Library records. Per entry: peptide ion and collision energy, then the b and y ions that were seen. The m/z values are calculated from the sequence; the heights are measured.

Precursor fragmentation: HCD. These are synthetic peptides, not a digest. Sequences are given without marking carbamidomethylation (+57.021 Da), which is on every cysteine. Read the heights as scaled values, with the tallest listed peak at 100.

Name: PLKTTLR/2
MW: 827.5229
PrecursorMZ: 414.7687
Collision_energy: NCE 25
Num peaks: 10
175.119 7 y1
211.144 31 b2
309.700 16 y5²⁺
339.239 5 b3
366.242 15 y6²⁺
389.251 8 y3
440.287 1 b4
490.298 48 y4
618.393 100 y5
731.477 39 y6

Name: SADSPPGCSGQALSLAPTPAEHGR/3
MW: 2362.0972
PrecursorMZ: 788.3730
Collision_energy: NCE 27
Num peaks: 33
159.076 13 b2
232.140 2 y2
274.103 14 b3
333.670 12 y6²⁺
361.135 22 b4
369.199 4 y3
384.193 1 y7²⁺
432.720 26 y8²⁺
458.188 7 b5
468.238 11 y9²⁺
498.242 1 y4
524.780 1 y10²⁺
555.241 1 b6
568.296 3 y11²⁺
569.279 2 y5
666.332 19 y6
767.379 4 y7
772.293 3 b8
796.413 2 y16²⁺
864.432 100 y8
876.428 2 y17²⁺
904.939 4 y18²⁺
935.469 18 y9
953.465 36 y19²⁺
1001.992 60 y20²⁺
1044.405 2 b11
1045.508 6 y21²⁺
1048.553 4 y10
1103.021 6 y22²⁺
1115.442 6 b12
1135.585 7 y11
1228.526 2 b13
1315.558 3 b14

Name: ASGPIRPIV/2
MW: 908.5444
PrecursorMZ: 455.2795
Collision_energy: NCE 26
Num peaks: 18
118.086 17 y1
159.076 24 b2
291.672 1 b6²⁺
313.151 1 b4
328.223 12 y3
340.198 5 b7²⁺
347.734 100 y6²⁺
376.245 54 y7²⁺
396.740 5 b8²⁺
419.761 14 y8²⁺
426.235 2 b5
484.324 28 y4
582.336 9 b6
597.408 22 y5
694.461 27 y6
751.482 57 y7
792.473 7 b8
838.515 10 y8

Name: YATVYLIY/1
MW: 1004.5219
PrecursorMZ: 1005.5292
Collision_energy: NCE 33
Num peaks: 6
235.108 44 b2
295.165 44 y2
336.155 100 b3
435.224 73 b4
598.287 42 b5
711.371 33 b6

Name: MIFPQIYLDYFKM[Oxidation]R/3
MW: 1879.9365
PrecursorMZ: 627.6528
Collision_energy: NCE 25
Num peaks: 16
175.119 12 y1
245.132 50 b2
380.694 2 y5²⁺
392.200 9 b3
450.249 1 y3
576.281 3 y8²⁺
597.318 2 y4
632.823 5 y9²⁺
696.853 8 y10²⁺
745.379 100 y11²⁺
760.381 3 y5
818.913 88 y12²⁺
875.455 9 y13²⁺
988.492 2 y7
1151.555 4 y8
1264.639 2 y9

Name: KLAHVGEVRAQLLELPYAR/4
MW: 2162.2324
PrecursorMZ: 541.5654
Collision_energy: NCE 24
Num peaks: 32
175.119 2 y1
225.645 2 b4²⁺
246.156 1 y2
253.640 44 y4²⁺
275.179 4 b5²⁺
303.690 2 b6²⁺
310.182 8 y5²⁺
397.232 2 b11³⁺
409.219 5 y3
431.245 1 y7²⁺
434.926 13 b12³⁺
450.282 9 b4
472.621 12 b13³⁺
506.272 100 y4
515.635 33 b14³⁺
553.330 7 b15³⁺
571.993 2 y15³⁺
587.335 1 y10²⁺
595.344 7 b11²⁺
617.679 2 y16³⁺
619.356 11 y5
641.358 3 y17³⁺
651.886 35 b12²⁺
679.053 9 y18³⁺
708.428 16 b13²⁺
748.399 17 y6
772.949 99 b14²⁺
779.441 3 y13²⁺
807.952 16 y14²⁺
829.491 25 b15²⁺
857.486 3 y15²⁺
861.483 2 y7

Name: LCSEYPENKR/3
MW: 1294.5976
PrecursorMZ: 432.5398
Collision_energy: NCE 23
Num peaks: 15
175.119 2 y1
209.132 2 y3²⁺
274.122 18 b2
322.180 12 y5²⁺
403.711 19 y6²⁺
417.257 4 y3
468.233 3 y7²⁺
490.197 3 b4
511.749 100 y8²⁺
546.299 3 y4
591.764 78 y9²⁺
643.352 24 y5
653.260 2 b5
806.416 5 y6
935.458 2 y7

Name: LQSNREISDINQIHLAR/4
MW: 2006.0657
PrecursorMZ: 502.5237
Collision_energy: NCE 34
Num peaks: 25
175.119 27 y1
242.150 19 b2
246.156 16 y2
248.653 26 y4²⁺
305.195 6 y5²⁺
359.240 32 y3
364.688 3 b6²⁺
369.224 3 y6²⁺
426.246 11 y7²⁺
482.788 12 y8²⁺
496.299 100 y4
522.259 6 b9²⁺
540.301 2 y9²⁺
560.304 3 y14³⁺
578.801 2 b10²⁺
583.817 8 y10²⁺
589.315 33 y15³⁺
609.383 41 y5
632.001 12 y16³⁺
728.369 7 b6
737.442 27 y6
782.931 3 y13²⁺
851.485 29 y7
1043.512 9 b9
1270.639 4 b11

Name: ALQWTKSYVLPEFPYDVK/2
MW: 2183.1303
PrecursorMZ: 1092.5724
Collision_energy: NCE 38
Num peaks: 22
147.113 26 y1
185.128 33 b2
246.181 42 y2
313.187 55 b3
361.208 26 y3
499.266 14 b4
600.314 13 b5
621.324 100 y5
728.409 2 b6
768.393 29 y6
815.441 13 b7
897.435 4 y7
978.504 5 b8
994.488 47 y8
1077.573 6 b9
1107.572 10 y9
1190.657 4 b10
1206.641 3 y10
1369.704 2 y11
1416.752 2 b12
1456.736 4 y12
1584.831 3 y13

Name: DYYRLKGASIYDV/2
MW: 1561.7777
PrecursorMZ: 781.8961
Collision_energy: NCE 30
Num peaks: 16
233.113 28 y2
279.098 59 b2
396.177 28 y3
527.769 13 b9²⁺
584.311 14 b10²⁺
596.293 11 y5
598.262 17 b4
642.851 11 y11²⁺
665.843 9 b11²⁺
711.346 17 b5
723.357 100 b12²⁺
839.441 35 b6
852.446 8 y8
967.500 22 b8
1054.532 16 b9
1167.616 34 b10

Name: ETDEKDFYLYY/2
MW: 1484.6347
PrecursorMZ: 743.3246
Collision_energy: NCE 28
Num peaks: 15
182.081 45 y1
231.098 4 b2
345.145 100 y2
458.229 2 y3
475.167 3 b4
514.714 4 b8²⁺
571.256 4 b9²⁺
603.262 6 b5
718.289 9 b6
768.360 1 y5
865.357 12 b7
1028.421 46 b8
1141.505 70 b9
1255.552 4 y9
1304.568 9 b10

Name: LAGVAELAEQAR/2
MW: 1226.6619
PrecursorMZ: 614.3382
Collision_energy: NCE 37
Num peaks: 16
175.119 13 y1
185.128 44 b2
242.150 66 b3
246.156 5 y2
341.218 7 b4
374.215 16 y3
412.255 2 b5
503.257 15 y4
541.298 3 b6
574.294 41 y5
687.378 44 y6
816.421 42 y7
887.458 100 y8
986.527 7 y9
1043.548 36 y10
1114.585 12 y11

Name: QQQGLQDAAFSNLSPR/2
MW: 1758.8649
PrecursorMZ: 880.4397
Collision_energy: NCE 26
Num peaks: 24
257.124 45 b2
272.172 64 y2
359.204 68 y3
385.183 18 b3
472.288 14 y4
539.270 9 y10²⁺
555.289 23 b5
586.331 23 y5
673.363 73 y6
683.347 9 b6
752.381 32 y14²⁺
798.374 5 b7
816.410 9 y15²⁺
820.431 82 y7
869.411 9 b8
891.468 77 y8
940.448 9 b9
962.505 59 y9
1077.532 100 y10
1087.517 5 b10
1205.591 100 y11
1318.675 18 y12
1375.696 50 y13
1503.755 23 y14

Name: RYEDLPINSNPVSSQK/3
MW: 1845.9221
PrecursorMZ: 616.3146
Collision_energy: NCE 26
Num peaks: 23
147.113 3 y1
323.182 13 y6²⁺
339.166 4 b5²⁺
362.203 4 y3
387.693 23 b6²⁺
444.235 1 b7²⁺
449.235 10 y4
480.741 1 y9²⁺
501.256 2 b8²⁺
544.772 6 b9²⁺
548.304 4 y5
564.241 20 b4
585.809 9 y11²⁺
645.357 51 y6
677.325 100 b5
759.400 11 y7
846.432 17 y8
887.462 32 b7
960.474 29 y9
1001.505 9 b8
1073.559 3 y10
1088.537 2 b9
1202.580 4 b10